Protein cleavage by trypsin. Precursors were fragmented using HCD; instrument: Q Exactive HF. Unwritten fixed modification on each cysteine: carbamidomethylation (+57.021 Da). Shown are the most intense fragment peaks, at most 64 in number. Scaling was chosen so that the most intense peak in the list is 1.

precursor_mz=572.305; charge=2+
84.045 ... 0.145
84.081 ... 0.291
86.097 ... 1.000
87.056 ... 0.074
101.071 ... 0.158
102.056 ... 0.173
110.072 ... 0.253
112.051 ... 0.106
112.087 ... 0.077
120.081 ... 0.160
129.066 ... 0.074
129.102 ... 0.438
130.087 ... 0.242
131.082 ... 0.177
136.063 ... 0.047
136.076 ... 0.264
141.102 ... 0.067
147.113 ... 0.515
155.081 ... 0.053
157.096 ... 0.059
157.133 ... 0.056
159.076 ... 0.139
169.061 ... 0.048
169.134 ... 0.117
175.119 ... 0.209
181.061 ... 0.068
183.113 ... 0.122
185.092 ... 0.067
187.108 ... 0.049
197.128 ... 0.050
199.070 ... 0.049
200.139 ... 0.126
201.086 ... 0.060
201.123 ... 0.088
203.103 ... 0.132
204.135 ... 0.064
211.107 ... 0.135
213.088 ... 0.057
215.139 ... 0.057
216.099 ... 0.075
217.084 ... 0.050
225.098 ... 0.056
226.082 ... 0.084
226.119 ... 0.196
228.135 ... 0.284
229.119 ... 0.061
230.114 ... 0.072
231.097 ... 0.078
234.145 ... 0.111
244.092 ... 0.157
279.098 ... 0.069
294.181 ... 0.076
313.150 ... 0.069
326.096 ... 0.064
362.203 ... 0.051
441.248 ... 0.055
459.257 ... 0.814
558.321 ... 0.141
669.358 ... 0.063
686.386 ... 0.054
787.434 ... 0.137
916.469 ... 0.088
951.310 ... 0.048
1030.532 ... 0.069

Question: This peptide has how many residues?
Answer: It has 10 residues.

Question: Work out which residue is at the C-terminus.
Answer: Lysine, written K.

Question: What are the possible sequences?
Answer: INETQVPQSK
Probability correct: 99%

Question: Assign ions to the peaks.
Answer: 86.097 imm(L/I), 459.257 y4, 147.113 y1, 129.102 y1-H2O, 84.081 imm(K-NH3), 228.135 b2, 130.087 y1-NH3, 226.119 int PQ, 102.056 imm(E), 101.071 imm(Q), 244.092 int NE, 84.045 imm(E-H2O), 558.321 y5, 787.434 y7, 211.107 b2-NH3, 203.103 int ET-CO, 200.139 a2, 169.134 int VP-CO, 234.145 y2, 916.469 y8, 226.082 int NE-H2O, 231.097 int ET, 216.099 int QS, 87.056 imm(N), 230.114 int TQ, 1030.532 y9, 313.150 int PQS, 669.358 y6-NH3, 213.088 int ET-H2O, 441.248 y4-H2O, 686.386 y6, 362.203 y3, 197.128 int VP

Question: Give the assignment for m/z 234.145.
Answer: Assignment for m/z 234.145: y2, i.e. the last 2 residues (SK), charge 1+.

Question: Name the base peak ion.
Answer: For m/z 86.097, the assignment is imm(L/I): the immonium ion of leucine or isoleucine.

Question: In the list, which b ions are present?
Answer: b2.